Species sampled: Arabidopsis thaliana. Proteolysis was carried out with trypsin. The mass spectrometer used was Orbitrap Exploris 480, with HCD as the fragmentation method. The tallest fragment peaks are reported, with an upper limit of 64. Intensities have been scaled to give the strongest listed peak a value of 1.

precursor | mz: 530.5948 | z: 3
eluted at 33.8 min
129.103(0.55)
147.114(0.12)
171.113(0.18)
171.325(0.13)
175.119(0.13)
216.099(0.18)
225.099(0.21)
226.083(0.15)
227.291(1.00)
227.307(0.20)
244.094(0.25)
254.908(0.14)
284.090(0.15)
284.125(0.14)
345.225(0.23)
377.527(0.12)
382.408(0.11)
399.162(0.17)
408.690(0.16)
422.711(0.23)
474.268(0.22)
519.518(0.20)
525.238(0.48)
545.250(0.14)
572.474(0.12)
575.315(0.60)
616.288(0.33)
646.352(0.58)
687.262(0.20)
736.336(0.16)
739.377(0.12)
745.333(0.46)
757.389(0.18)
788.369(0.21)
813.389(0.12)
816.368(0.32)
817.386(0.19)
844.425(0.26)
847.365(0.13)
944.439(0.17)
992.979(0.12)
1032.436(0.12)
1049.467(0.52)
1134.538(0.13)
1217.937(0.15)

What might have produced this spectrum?
MRQEAEAQATEVAR
Confidence in the match: 0.99
Lower-ranked matches: none close

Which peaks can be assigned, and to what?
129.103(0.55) [?]
147.114(0.12) [?]
171.113(0.18) [?]
171.325(0.13) [?]
175.119(0.13) [y1]
216.099(0.18) [?]
225.099(0.21) [?]
226.083(0.15) [?]
227.291(1.00) [?]
227.307(0.20) [?]
244.094(0.25) [?]
254.908(0.14) [?]
284.090(0.15) [?]
284.125(0.14) [?]
345.225(0.23) [y3]
377.527(0.12) [?]
382.408(0.11) [?]
399.162(0.17) [?]
408.690(0.16) [b7++]
422.711(0.23) [?]
474.268(0.22) [y4]
519.518(0.20) [?]
525.238(0.48) [?]
545.250(0.14) [b4]
572.474(0.12) [?]
575.315(0.60) [y5]
616.288(0.33) [b5]
646.352(0.58) [y6]
687.262(0.20) [?]
736.336(0.16) [?]
739.377(0.12) [?]
745.333(0.46) [b6]
757.389(0.18) [y7-NH3]
788.369(0.21) [a7]
813.389(0.12) [?]
816.368(0.32) [b7]
817.386(0.19) [?]
844.425(0.26) [?]
847.365(0.13) [?]
944.439(0.17) [?]
992.979(0.12) [?]
1032.436(0.12) [?]
1049.467(0.52) [?]
1134.538(0.13) [?]
1217.937(0.15) [?]

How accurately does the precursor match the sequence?
Calc. m/z 530.5949, error -0.1 ppm.

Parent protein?
SH3 domain-containing protein 2 (SH3P2, Q8VWF1), residues 159 to 172.

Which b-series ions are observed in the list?
b4, b5, b6 and b7.